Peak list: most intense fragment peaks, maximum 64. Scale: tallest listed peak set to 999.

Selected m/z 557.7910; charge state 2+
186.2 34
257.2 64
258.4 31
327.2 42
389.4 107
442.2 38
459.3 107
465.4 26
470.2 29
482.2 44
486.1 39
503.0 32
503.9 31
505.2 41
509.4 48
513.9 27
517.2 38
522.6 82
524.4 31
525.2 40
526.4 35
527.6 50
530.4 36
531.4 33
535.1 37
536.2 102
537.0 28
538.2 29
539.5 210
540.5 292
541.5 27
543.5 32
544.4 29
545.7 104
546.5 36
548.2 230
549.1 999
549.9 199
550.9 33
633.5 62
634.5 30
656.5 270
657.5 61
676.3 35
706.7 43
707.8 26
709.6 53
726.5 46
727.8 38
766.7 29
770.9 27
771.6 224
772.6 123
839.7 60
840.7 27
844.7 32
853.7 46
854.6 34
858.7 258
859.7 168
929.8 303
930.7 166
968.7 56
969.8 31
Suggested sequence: ANASDPAVLEK
Assignment confidence: secure, 99%
Other candidates: none in contention
Mods: none
Chemical formula: C47H79N13O18
Error: +0.8 ppm
Bond coverage: 8 of 10
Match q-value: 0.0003
Protein match: Uncharacterized protein (SELMODRAFT_122474, D8SQ91)
Organism: Selaginella moellendorffii
Neutral mass: 1113.567 Da
Stretches of unproven order: P6-V8
Fragment assignments: 389.4 y3 +LEK | 656.5 y6 +PAV | 771.6 y7 +D | 858.7 y8 +S | 929.8 y9 +A | 465.4 y9 2+ | 522.6 y10 2+ +N | 459.3 b5 | 726.5 b8 +PAV | 839.7 b9 +L | 968.7 b10 +E | 442.2 b5-NH3 | 549.1 parent-H2O 2+ | 657.5 y6 isotope | 772.6 y7 isotope | 859.7 y8 isotope | 930.7 y9 isotope | 969.8 b10 isotope

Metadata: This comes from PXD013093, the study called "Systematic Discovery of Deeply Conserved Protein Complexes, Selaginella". Sample from Selaginella moellendorffii. Conditions of this sample: run type: fraction series; material: green tissue; extract: native protein extract, size exclusion chromatography; fraction: SEC fraction 30. Cleaved with trypsin. These spectra were measured on Orbitrap Fusion Lumos. The fragment scans are low resolution (about ±0.5 m/z).